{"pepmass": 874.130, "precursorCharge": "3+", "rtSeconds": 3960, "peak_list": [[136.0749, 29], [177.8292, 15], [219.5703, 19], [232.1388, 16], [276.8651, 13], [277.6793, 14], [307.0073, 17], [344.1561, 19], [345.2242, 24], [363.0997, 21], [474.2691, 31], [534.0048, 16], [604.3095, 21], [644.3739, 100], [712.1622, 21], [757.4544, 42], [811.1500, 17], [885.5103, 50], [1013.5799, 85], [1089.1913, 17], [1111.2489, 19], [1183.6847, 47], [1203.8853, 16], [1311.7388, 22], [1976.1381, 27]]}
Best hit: GSQAFLVSIYNEQGIQQLGLELGR - 90%
Mods: none
Chemical formula: C116H186N32O37
Monoisotopic mass: 2619.3657 Da
Share of listed intensity explained: 68%
Protein: Collagen alpha-1(V) chain (Col5a1, O88207)
Species: Mus musculus
Observed mass: 2619.368 Da
Peak assignments:
136.0749 → immonium Y
232.1388 → y(2)
344.1561 → b(4)
345.2242 → y(3)
474.2691 → y(4)
604.3095 → b(6)
644.3739 → y(6)
757.4544 → y(7)
885.5103 → y(8)
1013.5799 → y(9)
1183.6847 → y(11)
1311.7388 → y(12)

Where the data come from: The origin of the sample is Mus musculus. Digested with trypsin. The mass spectrometer used was Q Exactive, with HCD as the fragmentation method.